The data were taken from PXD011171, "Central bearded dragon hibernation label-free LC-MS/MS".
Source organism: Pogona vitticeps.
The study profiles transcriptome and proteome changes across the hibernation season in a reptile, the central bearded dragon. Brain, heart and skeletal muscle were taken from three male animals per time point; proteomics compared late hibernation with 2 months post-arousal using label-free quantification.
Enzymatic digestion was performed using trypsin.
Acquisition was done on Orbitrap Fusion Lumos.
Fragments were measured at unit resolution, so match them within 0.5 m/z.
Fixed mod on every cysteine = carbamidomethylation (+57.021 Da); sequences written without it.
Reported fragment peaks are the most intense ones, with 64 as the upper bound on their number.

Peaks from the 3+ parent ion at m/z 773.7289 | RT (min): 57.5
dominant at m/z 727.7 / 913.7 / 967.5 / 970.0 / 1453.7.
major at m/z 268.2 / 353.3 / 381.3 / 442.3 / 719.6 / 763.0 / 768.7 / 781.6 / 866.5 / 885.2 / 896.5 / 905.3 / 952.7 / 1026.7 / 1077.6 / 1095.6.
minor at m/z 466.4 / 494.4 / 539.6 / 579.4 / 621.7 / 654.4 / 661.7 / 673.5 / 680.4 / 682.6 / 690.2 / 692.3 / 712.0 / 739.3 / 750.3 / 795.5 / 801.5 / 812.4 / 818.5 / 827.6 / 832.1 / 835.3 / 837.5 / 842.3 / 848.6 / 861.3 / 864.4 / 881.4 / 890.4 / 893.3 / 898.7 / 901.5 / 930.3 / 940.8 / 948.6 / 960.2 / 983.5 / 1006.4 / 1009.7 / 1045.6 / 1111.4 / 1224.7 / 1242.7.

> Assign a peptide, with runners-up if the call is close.
PGLLLGDEAPNFQADTTHGPIR [near certain]

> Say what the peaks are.
442.3 y4+
579.4 y5+
680.4 y6+
781.6 y7+
896.5 y8+
967.5 y9+
1095.6 y10+
1242.7 y11+
621.7 y11++
1453.7 y13+
727.7 y13++
763.0 y14++
827.6 y15++
885.2 y16++
913.7 y17++
970.0 y18++
1026.7 y19++
268.2 b3+
381.3 b4+
494.4 b5+
795.5 b8+
866.5 b9+
1077.6 b11+
539.6 b11++
1224.7 b12+
818.5 y15-H2O++
353.3 a4+
466.4 a5+

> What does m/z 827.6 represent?
Ion y15++ is the peak at m/z 827.6: the last 15 residues (EAPNFQADTTHGPIR), charge 2+.